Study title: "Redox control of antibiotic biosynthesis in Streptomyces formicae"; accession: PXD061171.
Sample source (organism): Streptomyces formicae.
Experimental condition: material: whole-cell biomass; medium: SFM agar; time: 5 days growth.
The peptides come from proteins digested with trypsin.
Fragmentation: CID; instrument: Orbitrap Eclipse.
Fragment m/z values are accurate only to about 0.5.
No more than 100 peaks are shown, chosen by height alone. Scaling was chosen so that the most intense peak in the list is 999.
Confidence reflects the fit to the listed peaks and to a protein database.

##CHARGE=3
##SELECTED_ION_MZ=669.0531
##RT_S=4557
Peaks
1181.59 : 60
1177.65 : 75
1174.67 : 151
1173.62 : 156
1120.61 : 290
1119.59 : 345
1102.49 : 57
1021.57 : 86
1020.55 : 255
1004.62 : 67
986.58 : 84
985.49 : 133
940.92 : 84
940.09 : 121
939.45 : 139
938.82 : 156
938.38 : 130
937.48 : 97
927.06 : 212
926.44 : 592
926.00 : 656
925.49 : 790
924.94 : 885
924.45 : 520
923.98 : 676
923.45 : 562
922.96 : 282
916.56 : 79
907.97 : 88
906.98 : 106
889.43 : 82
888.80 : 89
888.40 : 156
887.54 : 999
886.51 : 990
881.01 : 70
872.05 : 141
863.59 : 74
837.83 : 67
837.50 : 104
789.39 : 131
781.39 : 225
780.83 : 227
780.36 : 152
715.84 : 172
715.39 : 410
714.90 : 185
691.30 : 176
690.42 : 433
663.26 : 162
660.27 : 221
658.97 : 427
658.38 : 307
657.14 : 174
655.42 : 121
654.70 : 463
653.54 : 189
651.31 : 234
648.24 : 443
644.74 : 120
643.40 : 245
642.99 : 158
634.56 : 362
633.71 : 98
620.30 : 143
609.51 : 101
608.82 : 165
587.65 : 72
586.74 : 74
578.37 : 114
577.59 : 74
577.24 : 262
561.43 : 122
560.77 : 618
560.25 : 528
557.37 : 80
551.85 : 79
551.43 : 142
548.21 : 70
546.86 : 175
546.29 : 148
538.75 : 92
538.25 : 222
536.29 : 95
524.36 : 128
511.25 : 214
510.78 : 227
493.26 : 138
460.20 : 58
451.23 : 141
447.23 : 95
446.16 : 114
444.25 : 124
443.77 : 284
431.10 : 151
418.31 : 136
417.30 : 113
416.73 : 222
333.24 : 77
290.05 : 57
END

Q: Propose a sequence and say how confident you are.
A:
- (+304.21)-IREESTVPVIMLSAR - 99%

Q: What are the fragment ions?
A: y3 +SAR 333.24; y4 +L 446.16; y5 +M 577.24; y6 +I 690.42; y7 +V 789.39; y8 +P 886.51; y8^2 443.77; y9 +V 985.49; y9^2 493.26; y11 +ST 1173.62; b1 +(+304.21)-I 418.31; b4^2 +REE 416.73; b5^2 +S 460.20; b6 +T 1020.55; b6^2 510.78; b7 +V 1119.59; b7^2 560.77; b8^2 +P 608.82; b9^2 +V 658.38; b10^2 +I 715.39; b11^2 +M 780.36; b2-NH3 557.37; b7-H2O^2 551.43; parent-H2O^3 663.26; y6 M+1 691.30; y9 M+1 986.58; b6 M+1 1021.57; b7 M+1 1120.61